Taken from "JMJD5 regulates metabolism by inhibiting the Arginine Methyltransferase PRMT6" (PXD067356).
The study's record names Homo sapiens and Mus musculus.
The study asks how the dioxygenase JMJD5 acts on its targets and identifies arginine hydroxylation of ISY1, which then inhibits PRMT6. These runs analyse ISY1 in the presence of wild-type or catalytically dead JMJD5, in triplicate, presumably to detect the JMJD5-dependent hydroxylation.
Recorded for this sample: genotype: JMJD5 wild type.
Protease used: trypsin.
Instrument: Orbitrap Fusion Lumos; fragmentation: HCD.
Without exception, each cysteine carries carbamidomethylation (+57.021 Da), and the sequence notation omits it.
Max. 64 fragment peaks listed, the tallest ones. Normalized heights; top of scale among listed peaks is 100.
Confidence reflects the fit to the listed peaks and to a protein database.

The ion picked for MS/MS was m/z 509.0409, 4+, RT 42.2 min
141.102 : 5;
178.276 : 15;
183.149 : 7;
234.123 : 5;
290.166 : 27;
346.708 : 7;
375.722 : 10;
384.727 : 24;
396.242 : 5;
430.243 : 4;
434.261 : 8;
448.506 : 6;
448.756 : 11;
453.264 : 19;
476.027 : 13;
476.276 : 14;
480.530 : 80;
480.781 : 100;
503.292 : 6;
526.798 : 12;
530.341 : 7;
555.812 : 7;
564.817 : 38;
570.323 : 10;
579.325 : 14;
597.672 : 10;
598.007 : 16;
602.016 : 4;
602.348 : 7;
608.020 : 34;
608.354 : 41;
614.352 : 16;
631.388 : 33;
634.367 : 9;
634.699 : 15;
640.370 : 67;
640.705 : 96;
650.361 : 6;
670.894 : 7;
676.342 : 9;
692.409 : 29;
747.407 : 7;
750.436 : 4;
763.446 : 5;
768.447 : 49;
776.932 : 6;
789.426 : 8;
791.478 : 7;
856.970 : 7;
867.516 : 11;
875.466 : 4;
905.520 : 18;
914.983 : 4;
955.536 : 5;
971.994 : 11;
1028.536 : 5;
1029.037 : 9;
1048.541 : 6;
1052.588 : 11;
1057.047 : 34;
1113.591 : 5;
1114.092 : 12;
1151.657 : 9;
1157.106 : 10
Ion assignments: y6-H2O(2+) 375.722; y6(2+) 384.727; y7(2+) 434.261; b8(2+) 453.264; y16(4+) 480.530; y16(4+)+i 480.781; y4 530.341; y9-H2O(2+) 555.812; y9(2+) 564.817; y14(3+) 570.323; int. PIRPD 579.325; y15(3+) 608.020; y15(3+)+i 608.354; y10(2+) 614.352; y5 631.388; y16(3+) 640.370; y16(3+)+i 640.705; y11(2+) 670.894; b6-NH3 676.342; int. PIRPDI 692.409; y6-H2O 750.436; y6 768.447; y13(2+) 776.932; b7-NH3 789.426; b15-H2O(2+) 856.970; y7 867.516; b8 905.520
Top candidate: [Carbamyl]-APIRPDIVNFVHTNLRK
ID confidence: medium
Other possibilities: none
Neutral mass: 2032.134 Da